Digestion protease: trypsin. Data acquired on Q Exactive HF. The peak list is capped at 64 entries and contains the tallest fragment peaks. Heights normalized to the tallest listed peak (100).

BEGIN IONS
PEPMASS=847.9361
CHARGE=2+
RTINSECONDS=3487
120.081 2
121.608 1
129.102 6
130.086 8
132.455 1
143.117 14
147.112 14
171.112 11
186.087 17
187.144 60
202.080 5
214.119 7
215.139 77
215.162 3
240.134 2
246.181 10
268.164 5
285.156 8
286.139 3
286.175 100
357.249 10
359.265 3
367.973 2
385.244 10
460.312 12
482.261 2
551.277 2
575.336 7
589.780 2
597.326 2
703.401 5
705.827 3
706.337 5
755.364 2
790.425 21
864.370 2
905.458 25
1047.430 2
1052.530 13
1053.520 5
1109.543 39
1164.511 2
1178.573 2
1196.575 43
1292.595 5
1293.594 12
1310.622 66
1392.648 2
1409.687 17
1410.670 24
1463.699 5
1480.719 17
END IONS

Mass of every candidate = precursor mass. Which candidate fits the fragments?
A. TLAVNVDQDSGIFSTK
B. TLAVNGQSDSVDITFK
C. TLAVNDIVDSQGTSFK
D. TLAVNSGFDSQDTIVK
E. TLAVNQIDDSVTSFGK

Select D (TLAVNSGFDSQDTIVK). Match counts for b and y ions: 9 for A, 8 for B, 9 for C, 17 for D and 8 for E.

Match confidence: 99%
Assigned peaks:
120.081  Imm-F
129.102  y1-H2O
130.086  y1-NH3
143.117  int(AV-CO)
147.112  y1
171.112  int(AV)
187.144  a2
202.080  int(NS)
214.119  int(VN)
215.139  b2
246.181  y2
268.164  b3-H2O
285.156  int(AVN)
286.175  b3
357.249  a4
359.265  y3
385.244  b4
460.312  y4
482.261  b5-NH3
575.336  y5
589.780  y11-H2O 2+
703.401  y6
790.425  y7
905.458  y8
1052.530  y9
1109.543  y10
1178.573  y11-H2O
1196.575  y11
1292.595  y12-H2O
1293.594  y12-NH3
1310.622  y12
1392.648  y13-NH3
1409.687  y13
1463.699  y14-NH3
1480.719  y14